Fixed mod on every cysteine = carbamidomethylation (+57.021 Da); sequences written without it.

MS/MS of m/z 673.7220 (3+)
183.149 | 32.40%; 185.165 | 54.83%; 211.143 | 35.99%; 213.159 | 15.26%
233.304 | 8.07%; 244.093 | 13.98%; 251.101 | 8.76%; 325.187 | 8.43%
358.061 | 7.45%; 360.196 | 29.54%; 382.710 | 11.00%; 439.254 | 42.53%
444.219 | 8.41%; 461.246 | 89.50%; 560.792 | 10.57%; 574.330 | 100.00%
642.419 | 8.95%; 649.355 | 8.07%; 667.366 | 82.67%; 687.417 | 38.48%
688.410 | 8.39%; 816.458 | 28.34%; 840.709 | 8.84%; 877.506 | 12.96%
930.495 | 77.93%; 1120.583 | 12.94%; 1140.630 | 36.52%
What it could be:
#1 VIPLLDIDPINELLTQGR | 90%
Chemical formula: C91H155N23O28
Theoretical neutral mass: 2018.1412 Da
Precursor mass error: +1.5 ppm
Intensity explained: 87%
From protein: Importin N-terminal domain-containing protein (NEZAVI_LOCUS460, A0A9P0GZ94)
Location: 848-865
Protein's organism: Nezara viridula
Precursor neutral mass: 2018.144 Da
Order taken from the database: V1-I2, P3-D8, P9-I10, Q16-R18
Marked peaks:
183.149  int(IP-CO)
185.165  a2+
211.143  int(IP)
213.159  b2+
244.093  int(NE)
325.187  int(PIN)
360.196  y3+
439.254  int(PLLD)
444.219  y4-NH3+
461.246  y4+
574.330  y5+
667.366  int(PLLDID)
687.417  y6+
816.458  y7+
930.495  y8+
1140.630  y10+

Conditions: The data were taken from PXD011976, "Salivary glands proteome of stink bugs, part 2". Sampled organism(s): Nezara viridula. The sample: material: salivary glands; sex and stage: mature female; extract: soluble protein extract, trypsin digest. Cleavage enzyme: trypsin. Instrument | Q Exactive Plus.